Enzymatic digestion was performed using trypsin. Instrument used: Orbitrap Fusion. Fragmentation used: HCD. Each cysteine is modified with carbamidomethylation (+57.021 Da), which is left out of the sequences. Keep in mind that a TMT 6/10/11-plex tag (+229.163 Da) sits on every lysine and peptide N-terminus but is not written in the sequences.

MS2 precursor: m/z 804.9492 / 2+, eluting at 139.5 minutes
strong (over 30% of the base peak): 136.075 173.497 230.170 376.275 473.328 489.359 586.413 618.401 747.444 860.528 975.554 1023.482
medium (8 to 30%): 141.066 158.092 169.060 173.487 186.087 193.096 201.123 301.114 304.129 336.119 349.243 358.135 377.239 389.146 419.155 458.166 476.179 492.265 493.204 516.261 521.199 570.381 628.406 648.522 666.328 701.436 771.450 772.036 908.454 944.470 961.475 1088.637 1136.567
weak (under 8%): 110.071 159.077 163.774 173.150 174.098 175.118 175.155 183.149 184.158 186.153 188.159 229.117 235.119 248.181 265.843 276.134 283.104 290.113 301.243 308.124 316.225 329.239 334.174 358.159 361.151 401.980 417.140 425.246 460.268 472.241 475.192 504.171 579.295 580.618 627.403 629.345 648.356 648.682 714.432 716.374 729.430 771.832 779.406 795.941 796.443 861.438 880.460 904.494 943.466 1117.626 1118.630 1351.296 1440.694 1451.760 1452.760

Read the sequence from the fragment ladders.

Precursor: m/z 804.9492; charge: 2+; neutral mass: 1607.884 Da.

y ions in order from the C-terminus, measured from water plus a proton (19.018):
y1 376.275: +357.257 = K(+229.16)
y2 473.328: +97.053 = P
y3 586.413: +113.085 = L/I
y4 701.436: +115.023 = D
y(n) 1117.626: +416.190 = an unresolved gap
Whole peptide (MH+) minus the last y ion: 491.27 = a gap consistent with D + F, after taking off the terminal +229.16

Beginning at a proton (1.007), read the b ions from the N-terminus:
b1 377.239: +376.232 = F with the terminal +229.16
b2 492.265: +115.026 = D
b3 579.295: +87.030 = S
b4 666.328: +87.033 = S
b5 779.406: +113.078 = L/I
b6 908.454: +129.048 = E
b7 1023.482: +115.028 = D
b8 1136.567: +113.085 = L/I
Last b ion to MH+ minus water: 454.31 = a gap consistent with K(+229.16) + P

matched_peptide = FDSSLEDLPK; calculated_mass = 1607.881 Da. Telling L from I takes more than these masses.

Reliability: very high
Annotation: 230.17 is tag ion | 376.28 is y(1) | 473.33 is y(2) | 1023.48 is b(7) | 586.41 is y(3) | 492.27 is b(2) | 701.44 is y(4) | 377.24 is b(1) | 666.33 is b(4) | 1136.57 is b(8) | 349.24 is a(1) | 908.45 is b(6) | 579.30 is b(3) | 880.46 is a(6) | 779.41 is b(5) | 796.44 is precursor-H2O^2+ iso1 | 1118.63 is y(8) iso1 | 358.16 is int. LED | 795.94 is precursor-H2O^2+ | 1117.63 is y(8)